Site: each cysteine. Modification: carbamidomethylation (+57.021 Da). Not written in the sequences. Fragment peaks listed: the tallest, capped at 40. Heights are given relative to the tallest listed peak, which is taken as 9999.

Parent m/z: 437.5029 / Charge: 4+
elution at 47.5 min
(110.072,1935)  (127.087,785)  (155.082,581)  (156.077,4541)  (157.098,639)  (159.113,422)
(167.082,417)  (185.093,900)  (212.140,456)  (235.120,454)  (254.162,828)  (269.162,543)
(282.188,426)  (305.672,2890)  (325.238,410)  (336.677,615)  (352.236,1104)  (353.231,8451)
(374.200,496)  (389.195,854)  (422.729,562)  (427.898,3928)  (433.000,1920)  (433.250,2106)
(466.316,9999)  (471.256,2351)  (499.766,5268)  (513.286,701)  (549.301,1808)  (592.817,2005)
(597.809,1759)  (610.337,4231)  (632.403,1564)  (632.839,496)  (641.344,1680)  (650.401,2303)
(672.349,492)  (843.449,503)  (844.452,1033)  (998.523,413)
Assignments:
- y1, 156.08
- y2, 269.16
- y4, 513.29
- y5, 610.34
- y5++, 305.67
- y6++, 374.20
- y7, 844.45
- y7++, 422.73
- y8++, 471.26
- y9, 998.52
- y9++, 499.77
- y10++, 549.30
- y11++, 592.82
- y12++, 641.34
- y12+++, 427.90
- b2, 254.16
- b3, 353.23
- b4, 466.32
- b5++, 282.19
- b6, 650.40
- a3, 325.24
- prec-H2O++++, 433.00
- prec-NH3++++, 433.25
- int(GP-CO), 127.09
- int(GP), 155.08
- int(VG), 157.10
- int(PS-H2O), 167.08
- int(PS), 185.09
- int(PH), 235.12
- int(GPPH), 389.20
- H immonium, 110.07
Best match: RPVLPSVGPPHPPFLH
Posterior probability: 0.99
Could also be: -
Modifications: none
Elemental formula: C84H127N23O18
Calculated monoisotopic mass: 1745.9729 Da
Error: +5.5 ppm
Matched intensity: 90%
Cleavages seen: 13 of 15
Protein match: Coiled-coil domain-containing protein 120 (CCDC120, Q96HB5)
Measured neutral mass: 1745.982 Da
Order taken from the database: R1-P2, P13-F14

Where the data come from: Species: Homo sapiens. Fragmented using HCD.